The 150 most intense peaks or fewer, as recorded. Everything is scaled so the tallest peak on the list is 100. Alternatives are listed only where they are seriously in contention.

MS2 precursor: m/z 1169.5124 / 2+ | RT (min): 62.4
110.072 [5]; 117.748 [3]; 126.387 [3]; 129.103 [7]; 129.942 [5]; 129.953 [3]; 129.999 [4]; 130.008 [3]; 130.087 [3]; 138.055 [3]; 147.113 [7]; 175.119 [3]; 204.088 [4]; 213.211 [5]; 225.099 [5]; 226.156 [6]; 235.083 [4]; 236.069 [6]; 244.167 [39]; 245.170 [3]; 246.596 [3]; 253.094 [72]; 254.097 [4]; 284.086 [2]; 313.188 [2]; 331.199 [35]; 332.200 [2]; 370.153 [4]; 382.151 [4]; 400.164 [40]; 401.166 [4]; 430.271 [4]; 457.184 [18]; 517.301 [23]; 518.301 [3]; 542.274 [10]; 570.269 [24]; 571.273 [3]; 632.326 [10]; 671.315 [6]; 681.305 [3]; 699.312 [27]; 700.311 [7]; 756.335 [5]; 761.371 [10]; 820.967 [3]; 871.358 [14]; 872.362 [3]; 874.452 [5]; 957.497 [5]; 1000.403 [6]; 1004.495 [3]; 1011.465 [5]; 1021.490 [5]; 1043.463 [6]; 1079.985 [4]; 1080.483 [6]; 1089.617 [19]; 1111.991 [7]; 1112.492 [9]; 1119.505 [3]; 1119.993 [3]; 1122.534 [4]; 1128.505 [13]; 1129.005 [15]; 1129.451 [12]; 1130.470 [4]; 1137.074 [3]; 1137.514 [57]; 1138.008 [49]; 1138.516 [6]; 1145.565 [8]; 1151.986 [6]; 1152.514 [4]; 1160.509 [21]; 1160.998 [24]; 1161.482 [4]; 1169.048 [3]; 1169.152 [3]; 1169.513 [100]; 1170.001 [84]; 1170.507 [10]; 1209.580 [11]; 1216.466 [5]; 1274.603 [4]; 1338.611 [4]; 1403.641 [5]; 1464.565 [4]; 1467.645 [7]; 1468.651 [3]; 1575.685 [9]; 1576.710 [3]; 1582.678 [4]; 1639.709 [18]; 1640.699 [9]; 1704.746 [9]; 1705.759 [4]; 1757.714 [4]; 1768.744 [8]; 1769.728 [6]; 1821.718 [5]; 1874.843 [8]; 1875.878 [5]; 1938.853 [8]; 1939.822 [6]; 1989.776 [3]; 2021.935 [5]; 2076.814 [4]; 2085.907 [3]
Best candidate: DHFGLEGDEESTM[Oxidation]LEDSVSPK
Reliability: secure
Lower-ranked matches: -
Modified residues: oxidation on M13 | Chemical formula: C97H148N24O41S | Calculated monoisotopic mass: 2336.9955 Da | Precursor mass error: +6.3 ppm | Share of listed intensity explained: 73% | Source protein: Talin-1 (TLN1, Q9Y490) | Species: Homo sapiens
Explained peaks:
- 110.072: imm. H
- 129.103: y1-H2O
- 130.087: y1-NH3
- 147.113: y1
- 225.099: a2
- 226.156: y2-H2O
- 235.083: b2-H2O
- 244.167: y2
- 245.170: y2 isotope
- 253.094: b2
- 254.097: b2 isotope
- 313.188: y3-H2O
- 331.199: y3
- 332.200: y3 isotope
- 382.151: b3-H2O
- 400.164: b3
- 401.166: b3 isotope
- 430.271: y4
- 457.184: b4
- 517.301: y5
- 518.301: y5 isotope
- 542.274: a5
- 570.269: b5
- 571.273: b5 isotope
- 632.326: y6
- 671.315: a6
- 681.305: b6-H2O
- 699.312: b6
- 700.311: b6 isotope
- 756.335: b7
- 761.371: y7
- 871.358: b8
- 872.362: b8 isotope
- 874.452: y8
- 957.497: y9-CH4SO
- 1000.403: b9
- 1011.465: y19-CH4SO^2
- 1021.490: y9
- 1043.463: y19^2
- 1111.991: y20^2
- 1112.492: y20^2 isotope
- 1122.534: y10
- 1129.451: b10
- 1137.514: precursor-CH4SO^2
- 1138.008: precursor-CH4SO^2 isotope
- 1138.516: precursor-CH4SO^2 2nd isotope
- 1145.565: y11-CH4SO
- 1160.509: precursor-H2O^2
- 1169.513: precursor^2
- 1209.580: y11
- 1216.466: b11
- 1338.611: y12
- 1464.565: b13
- 1467.645: y13
- 1468.651: y13 isotope
- 1582.678: y14
- 1639.709: y15
- 1640.699: y15 isotope
- 1704.746: y16-CH4SO
- 1705.759: y16-CH4SO isotope
- 1757.714: b16-CH4SO
- 1768.744: y16
- 1821.718: b16
- 1874.843: y18-CH4SO
- 1938.853: y18
- 2021.935: y19-CH4SO
- 2076.814: b19-H2O
- 2085.907: y19

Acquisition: The sample derives from Homo sapiens. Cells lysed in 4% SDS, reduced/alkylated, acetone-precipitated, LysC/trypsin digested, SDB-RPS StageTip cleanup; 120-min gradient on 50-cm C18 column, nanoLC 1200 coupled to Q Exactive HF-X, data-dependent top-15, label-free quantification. Sample conditions: strain: U-2 OS; material: cells. Digestion: trypsin. Fragmentation was done with HCD.